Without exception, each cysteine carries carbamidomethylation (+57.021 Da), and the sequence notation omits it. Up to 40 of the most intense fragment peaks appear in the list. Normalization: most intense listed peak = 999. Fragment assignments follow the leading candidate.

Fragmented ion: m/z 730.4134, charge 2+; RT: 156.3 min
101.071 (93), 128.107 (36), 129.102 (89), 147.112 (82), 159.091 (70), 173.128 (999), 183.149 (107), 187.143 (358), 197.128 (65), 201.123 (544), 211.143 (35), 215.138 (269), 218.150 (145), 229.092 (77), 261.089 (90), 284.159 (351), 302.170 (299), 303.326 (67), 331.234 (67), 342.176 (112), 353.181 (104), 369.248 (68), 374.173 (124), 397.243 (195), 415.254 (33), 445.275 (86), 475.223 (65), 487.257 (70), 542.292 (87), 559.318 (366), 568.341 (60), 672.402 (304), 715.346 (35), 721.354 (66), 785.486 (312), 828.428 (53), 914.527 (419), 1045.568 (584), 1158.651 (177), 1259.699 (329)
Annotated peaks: y1 +K = 147.112, y2 +A = 218.150, y3 +I = 331.234, y4 +N = 445.275, y5 +N = 559.318, y6 +I = 672.402, y7 +L = 785.486, y8 +E = 914.527, y9 +M = 1045.568, y10 +L = 1158.651, y11 +T = 1259.699, b2 +TV = 201.123, b3 +T = 302.170, b4 +L = 415.254, y1-H2O = 129.102, y5-NH3 = 542.292, b3-H2O = 284.159, b4-H2O = 397.243, a2 = 173.128, int TL-CO = 187.143, int TL-H2O = 197.128, int TL = 215.138, int NN = 229.092, int ME = 261.089, int INN = 342.176, int LME = 374.173, int TLME = 475.223, int LMEL = 487.257
Top candidate: TVTLMELINNIAK
Est. probability: 99%
Modifications: none
Formula: C64H114N16O20S
Backbone bonds with an ion: 11 of 12
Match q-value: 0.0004
Neutral mass: 1458.812 Da

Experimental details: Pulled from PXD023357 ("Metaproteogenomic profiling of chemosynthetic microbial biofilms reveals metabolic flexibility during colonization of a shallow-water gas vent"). Experimental condition: organism: microbial mat metagenome (Epsilon- and Gammaproteobacteria); material: filamentous microbial biofilm; setting: shallow-water marine gas vent, about 3 m depth; extract: total protein, Laemmli buffer and urea, in-gel trypsin digest; method: label-free nanoLC-MS/MS, C18, Q Exactive HF, data-dependent acquisition. Protease for the digest: trypsin.